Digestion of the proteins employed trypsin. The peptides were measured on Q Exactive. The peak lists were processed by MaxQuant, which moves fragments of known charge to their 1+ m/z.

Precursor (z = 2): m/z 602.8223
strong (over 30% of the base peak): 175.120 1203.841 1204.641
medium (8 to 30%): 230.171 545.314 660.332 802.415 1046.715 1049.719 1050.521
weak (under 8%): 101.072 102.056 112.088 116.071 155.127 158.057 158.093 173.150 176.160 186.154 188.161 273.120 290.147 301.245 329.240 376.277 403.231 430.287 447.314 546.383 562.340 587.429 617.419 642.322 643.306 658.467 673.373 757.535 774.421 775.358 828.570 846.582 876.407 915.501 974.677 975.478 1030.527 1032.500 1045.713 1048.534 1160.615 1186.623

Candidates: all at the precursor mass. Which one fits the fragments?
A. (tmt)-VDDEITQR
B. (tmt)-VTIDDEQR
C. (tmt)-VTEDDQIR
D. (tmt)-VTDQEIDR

(tmt)-VTDQEIDR, listed as D.

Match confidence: confident, 99%
Marked peaks:
101.072	imm(Q)
102.056	imm(E)
112.088	imm(R-NH3)
158.093	y1-NH3
175.120	y1
230.171	cleaved tag
273.120	y2-NH3
290.147	y2
301.245	a1
329.240	b1
403.231	y3
430.287	b2
545.314	b3
642.322	y5-H2O
643.306	y5-NH3
660.332	y5
673.373	b4
774.421	a5
775.358	y6
802.415	b5
876.407	y7
915.501	b6
1030.527	b7
1204.641	prec